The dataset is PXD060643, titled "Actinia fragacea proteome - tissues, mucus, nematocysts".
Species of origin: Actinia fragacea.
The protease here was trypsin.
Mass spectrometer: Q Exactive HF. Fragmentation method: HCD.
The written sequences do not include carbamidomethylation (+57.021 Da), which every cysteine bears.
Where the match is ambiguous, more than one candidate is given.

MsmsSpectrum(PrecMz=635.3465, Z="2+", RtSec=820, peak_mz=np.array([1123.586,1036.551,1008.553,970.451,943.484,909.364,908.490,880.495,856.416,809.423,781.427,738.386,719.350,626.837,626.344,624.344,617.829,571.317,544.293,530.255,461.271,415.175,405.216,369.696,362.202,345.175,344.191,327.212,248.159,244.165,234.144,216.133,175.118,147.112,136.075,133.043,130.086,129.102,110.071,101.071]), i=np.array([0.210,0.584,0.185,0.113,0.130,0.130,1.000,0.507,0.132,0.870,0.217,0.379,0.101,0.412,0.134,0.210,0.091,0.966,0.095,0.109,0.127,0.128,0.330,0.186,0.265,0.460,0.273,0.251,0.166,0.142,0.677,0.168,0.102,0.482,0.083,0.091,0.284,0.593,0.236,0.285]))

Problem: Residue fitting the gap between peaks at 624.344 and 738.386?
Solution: That is a gap of 114.042, so it matches asparagine (N) (residue mass 114.043).

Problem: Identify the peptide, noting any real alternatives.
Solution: RGIPAENAVQSK
Match probability: 0.99
Alternative assignments: none

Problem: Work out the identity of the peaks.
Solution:
- 908.490: b9
- 809.423: b8
- 234.144: y2
- 129.102: y1-H2O
- 1036.551: b10
- 880.495: a9
- 147.112: y1
- 345.175: y3-NH3
- 626.837: p-NH3²⁺
- 738.386: b7
- 405.216: b8²⁺
- 101.071: imm. Q
- 130.086: y1-NH3
- 344.191: y3-H2O
- 362.202: y3
- 327.212: b3
- 781.427: a8
- 1123.586: b11
- 624.344: b6
- 369.696: b7²⁺
- 1008.553: a10
- 216.133: y2-H2O
- 626.344: p-H2O²⁺
- 943.484: y9
- 461.271: y4
Likely also present: ADINHDDQLTK, charge 2, m/z 635.30; its peaks: y2 248.159, y6 719.350, y7 856.416, b8 909.364, y8 970.451